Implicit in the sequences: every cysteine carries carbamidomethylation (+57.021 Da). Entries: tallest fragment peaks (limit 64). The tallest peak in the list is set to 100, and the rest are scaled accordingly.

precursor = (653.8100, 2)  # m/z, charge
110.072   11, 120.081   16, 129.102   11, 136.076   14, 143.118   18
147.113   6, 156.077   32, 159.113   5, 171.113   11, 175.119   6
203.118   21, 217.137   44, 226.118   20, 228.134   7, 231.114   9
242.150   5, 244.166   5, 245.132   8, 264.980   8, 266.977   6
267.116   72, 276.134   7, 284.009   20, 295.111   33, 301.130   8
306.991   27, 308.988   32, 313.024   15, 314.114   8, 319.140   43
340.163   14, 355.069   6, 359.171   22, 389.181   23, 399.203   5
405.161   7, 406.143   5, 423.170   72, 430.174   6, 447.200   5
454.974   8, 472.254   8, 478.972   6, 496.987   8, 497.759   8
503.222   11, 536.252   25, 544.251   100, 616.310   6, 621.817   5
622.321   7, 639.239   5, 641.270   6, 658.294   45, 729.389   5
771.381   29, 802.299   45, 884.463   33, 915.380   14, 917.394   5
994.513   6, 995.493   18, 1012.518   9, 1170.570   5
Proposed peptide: M[+15.9949]FQLINPQYH
Estimated confidence: 90%
Modified residues: oxidation on M1; Formula: C60H87N15O16S; Monoisotopic mass: 1305.6176 Da; Precursor error: -9.3 ppm; Neutral mass: 1305.605 Da; Residues whose order the peaks leave open: M1-F2
Ions assigned:
| m/z | ion |
|---|---|
| 544.251 | y4 |
| 267.116 | a2 |
| 423.170 | b3 |
| 658.294 | y5 |
| 319.140 | y2 |
| 295.111 | b2 |
| 884.463 | y7 |
| 156.077 | y1 |
| 771.381 | y6 |
| 536.252 | b4 |
| 389.181 | int. PQY |
| 359.171 | b3-CH4SO |
| 226.118 | int. PQ |
| 995.493 | y8-NH3 |
| 120.081 | immonium F |
| 136.076 | immonium Y |
| 340.163 | int. NPQ |
| 503.222 | int. NPQY |
| 110.072 | immonium H |
| 1012.518 | y8 |
| 231.114 | b2-CH4SO |
| 301.130 | y2-H2O |
| 472.254 | b4-CH4SO |
| 276.134 | int. FQ |
| 405.161 | b3-H2O |
| 622.321 | parent-CH4SO²⁺ M+1 |
| 228.134 | int. IN |
| 430.174 | y3-NH3 |
| 641.270 | y5-NH3 |
| 406.143 | b3-NH3 |
| 447.200 | y3 |
| 621.817 | parent-CH4SO²⁺ |
| 242.150 | int. QL |

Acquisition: Sample from Homo sapiens. Note that fragmentation was by HCD.